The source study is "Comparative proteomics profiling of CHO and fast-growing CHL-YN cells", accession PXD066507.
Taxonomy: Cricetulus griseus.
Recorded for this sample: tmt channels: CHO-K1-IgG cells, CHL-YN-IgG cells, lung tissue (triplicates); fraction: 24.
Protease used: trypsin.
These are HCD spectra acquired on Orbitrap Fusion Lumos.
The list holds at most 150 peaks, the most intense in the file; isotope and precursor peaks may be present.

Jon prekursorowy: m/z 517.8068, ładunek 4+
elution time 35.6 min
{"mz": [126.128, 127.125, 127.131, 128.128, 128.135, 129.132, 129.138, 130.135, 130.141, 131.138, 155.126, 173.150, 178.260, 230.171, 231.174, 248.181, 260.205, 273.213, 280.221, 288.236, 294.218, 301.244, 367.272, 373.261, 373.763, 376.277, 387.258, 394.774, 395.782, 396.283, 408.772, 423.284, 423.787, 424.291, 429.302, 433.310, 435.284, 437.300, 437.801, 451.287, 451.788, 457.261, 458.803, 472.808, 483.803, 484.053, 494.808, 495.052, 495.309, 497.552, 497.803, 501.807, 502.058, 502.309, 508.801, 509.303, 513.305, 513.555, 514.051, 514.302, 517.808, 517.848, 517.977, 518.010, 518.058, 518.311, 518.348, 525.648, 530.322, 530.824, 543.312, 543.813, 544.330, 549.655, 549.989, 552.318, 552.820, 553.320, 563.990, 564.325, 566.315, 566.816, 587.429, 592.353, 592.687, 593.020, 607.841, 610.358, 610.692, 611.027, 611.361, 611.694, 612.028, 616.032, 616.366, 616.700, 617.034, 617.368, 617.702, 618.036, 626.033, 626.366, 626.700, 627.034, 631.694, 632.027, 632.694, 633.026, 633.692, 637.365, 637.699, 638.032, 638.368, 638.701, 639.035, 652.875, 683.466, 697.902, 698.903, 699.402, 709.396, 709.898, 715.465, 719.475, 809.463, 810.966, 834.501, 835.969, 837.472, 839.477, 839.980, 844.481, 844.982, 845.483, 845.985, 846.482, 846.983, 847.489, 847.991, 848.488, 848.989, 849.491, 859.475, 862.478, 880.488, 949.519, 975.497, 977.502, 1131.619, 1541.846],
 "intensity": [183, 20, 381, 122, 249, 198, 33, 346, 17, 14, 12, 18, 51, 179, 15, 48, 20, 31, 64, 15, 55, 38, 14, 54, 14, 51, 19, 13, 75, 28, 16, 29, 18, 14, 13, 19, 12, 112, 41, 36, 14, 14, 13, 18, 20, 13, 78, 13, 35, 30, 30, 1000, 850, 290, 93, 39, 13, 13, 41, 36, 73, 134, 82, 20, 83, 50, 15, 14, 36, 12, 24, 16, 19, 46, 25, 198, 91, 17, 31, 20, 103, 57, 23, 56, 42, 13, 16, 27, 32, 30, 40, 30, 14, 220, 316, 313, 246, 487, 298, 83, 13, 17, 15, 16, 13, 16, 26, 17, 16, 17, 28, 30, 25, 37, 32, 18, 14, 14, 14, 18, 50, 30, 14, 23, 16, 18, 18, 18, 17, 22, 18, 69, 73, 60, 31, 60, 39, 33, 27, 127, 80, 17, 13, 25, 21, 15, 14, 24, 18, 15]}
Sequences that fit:
1) (tmt)-K(tmt)WQDDM(ox)GK(tmt)K(tmt): good, 90%
Theoretical neutral mass: 2067.1958 Da; Mass error: +1.1 ppm; Matched intensity: 45%; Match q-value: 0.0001; Protein match: Large ribosomal subunit protein uL3 (Rpl3, A0A8C2MUL9); Protein positions: 137-145; Organism: Cricetulus griseus; Precursor neutral mass: 2067.198 Da
Fragment ions:
  501.807 p-CH4SO⁴⁺
  502.058 p-CH4SO⁴⁺ M+1
  127.131 reporter ion
  130.135 reporter ion
  502.309 p-CH4SO⁴⁺ M+2
  128.135 reporter ion
  129.132 reporter ion
  126.128 reporter ion
  230.171 tag ion
  128.128 reporter ion
  566.315 b5²⁺
  508.801 b4²⁺
  395.782 y3²⁺
  517.808 p⁴⁺
  566.816 b5²⁺ M+1
  294.218 b1²⁺
  376.277 y1
  509.303 b4²⁺ M+1
  451.287 b3²⁺
  129.138 reporter ion
  396.283 y3²⁺ M+1
  587.429 b1
  127.125 reporter ion
  387.258 b2²⁺
  1131.619 b5
  130.141 reporter ion
  231.174 tag ion M+1
  131.138 reporter ion
  367.272 y2²⁺
  451.788 b3²⁺ M+1
  513.305 p-H2O⁴⁺
  513.555 p-NH3⁴⁺